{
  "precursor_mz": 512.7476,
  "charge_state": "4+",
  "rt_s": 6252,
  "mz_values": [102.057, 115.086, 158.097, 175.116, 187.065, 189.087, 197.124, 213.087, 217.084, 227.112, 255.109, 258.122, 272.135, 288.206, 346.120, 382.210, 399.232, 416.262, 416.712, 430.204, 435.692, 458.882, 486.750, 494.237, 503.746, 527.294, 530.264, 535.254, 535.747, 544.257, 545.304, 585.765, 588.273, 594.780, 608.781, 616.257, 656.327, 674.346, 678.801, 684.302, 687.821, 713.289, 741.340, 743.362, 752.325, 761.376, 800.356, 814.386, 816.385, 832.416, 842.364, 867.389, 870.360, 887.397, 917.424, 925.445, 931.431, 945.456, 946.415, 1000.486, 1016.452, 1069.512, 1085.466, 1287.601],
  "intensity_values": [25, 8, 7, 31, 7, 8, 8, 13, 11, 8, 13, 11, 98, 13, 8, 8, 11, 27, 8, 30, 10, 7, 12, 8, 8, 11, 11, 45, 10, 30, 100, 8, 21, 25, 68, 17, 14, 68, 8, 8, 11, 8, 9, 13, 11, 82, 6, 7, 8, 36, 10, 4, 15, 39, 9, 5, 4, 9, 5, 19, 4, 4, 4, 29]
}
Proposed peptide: R(+0.98)NSRGEGEISEASEEQIR [0.70]; RN(+0.98)SRGEGEISEASEEQIR [0.25]
Fragment annotation (first sequence): y1 at 175.12, y2 at 288.21, y3 at 416.26, y4 at 545.30, y5 at 674.35, y6 at 761.38, y7 at 832.42, y7^2 at 416.71, b2 at 272.14, b8 at 887.40, b9 at 1000.49, b10^2 at 544.26, b11^2 at 608.78, b12 at 1287.60, b13^2 at 687.82, b13^3 at 458.88, b14^2 at 752.33, y3-NH3 at 399.23, y4-H2O at 527.29, y5-H2O at 656.33, y6-H2O at 743.36, b2-NH3 at 255.11, b6-NH3 at 684.30, b7-NH3 at 741.34, b8-NH3 at 870.36, b8-NH3^2 at 435.69, b10-H2O at 1069.51, b10-H2O^2 at 535.25, b10-NH3^2 at 535.75, b13-H2O^2 at 678.80, SRGE internal at 430.20

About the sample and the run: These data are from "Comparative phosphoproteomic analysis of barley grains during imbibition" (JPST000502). The study asks how after-ripening, which reduces grain dormancy, changes phosphosignaling in barley embryos during water imbibition. Freshly harvested and after-ripened half-grains were imbibed for 0, 1, 3 and 10 h, and the phosphoproteomes of the dissected embryos were compared. Sample conditions: organism: Hordeum vulgare; strain: Golden Promise; material: embryo; extract: phosphopeptide enrichment (HAMMOC, titania). Proteins were cut into peptides with trypsin. Instrument | TripleTOF 5600.